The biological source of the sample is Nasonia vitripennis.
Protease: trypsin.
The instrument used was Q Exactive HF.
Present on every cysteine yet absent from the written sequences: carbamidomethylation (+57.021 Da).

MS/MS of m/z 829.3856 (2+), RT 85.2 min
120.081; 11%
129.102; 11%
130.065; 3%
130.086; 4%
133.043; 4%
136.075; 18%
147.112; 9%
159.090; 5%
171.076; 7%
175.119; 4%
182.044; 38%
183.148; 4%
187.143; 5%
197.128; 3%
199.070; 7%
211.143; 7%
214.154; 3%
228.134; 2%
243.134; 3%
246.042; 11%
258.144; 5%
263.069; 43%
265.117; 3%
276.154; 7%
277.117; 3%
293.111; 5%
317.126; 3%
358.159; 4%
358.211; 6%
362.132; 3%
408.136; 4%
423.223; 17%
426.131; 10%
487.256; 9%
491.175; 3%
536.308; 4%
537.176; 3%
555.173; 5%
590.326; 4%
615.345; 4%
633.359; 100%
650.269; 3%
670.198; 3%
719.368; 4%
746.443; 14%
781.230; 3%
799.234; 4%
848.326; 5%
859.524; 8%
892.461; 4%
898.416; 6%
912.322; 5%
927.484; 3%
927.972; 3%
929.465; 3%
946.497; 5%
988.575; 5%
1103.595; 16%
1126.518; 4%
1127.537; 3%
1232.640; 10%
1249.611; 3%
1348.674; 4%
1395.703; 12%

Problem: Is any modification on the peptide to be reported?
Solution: Yes. To be listed: oxidation on M2.

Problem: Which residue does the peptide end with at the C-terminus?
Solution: K = lysine.

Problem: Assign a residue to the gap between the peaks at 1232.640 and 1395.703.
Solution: Delta = 163.063; match: tyrosine (Y) (residue mass 163.063).

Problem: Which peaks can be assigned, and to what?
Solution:
y1 147.112
y2 276.154
y3 423.223
y4 536.308
y5 633.359
y6 746.443
y7 859.524
y8 988.575
y9 1103.595
y10 1232.640
y11 1395.703
b2 263.069
b3 426.131
b4 555.173
b5 670.198
b7 912.322
y1-H2O 129.102
y1-NH3 130.086
y2-H2O 258.144
y5-H2O 615.345
b2-CH4SO 199.070
b3-CH4SO 362.132
b4-CH4SO 491.175
b6-H2O 781.230
b7-CH4SO 848.326
int(IP-CO) 183.148
int(IP) 211.143
int(EL) 243.134
int(YE-CO) 265.117
int(FE) 277.117
int(YE) 293.111
int(DEL) 358.159
int(PLF) 358.211
int(YED) 408.136
int(PLFE) 487.256
imm. F 120.081
imm. Y 136.075

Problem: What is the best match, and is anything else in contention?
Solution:
- DM[+15.9949]YEDELIPLFEK [99%]

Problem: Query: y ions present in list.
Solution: y1, y2, y3, y4, y5, y6, y7, y8, y9, y10 and y11.

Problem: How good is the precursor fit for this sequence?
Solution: -1.6 ppm, based on a calculated m/z of 829.3869.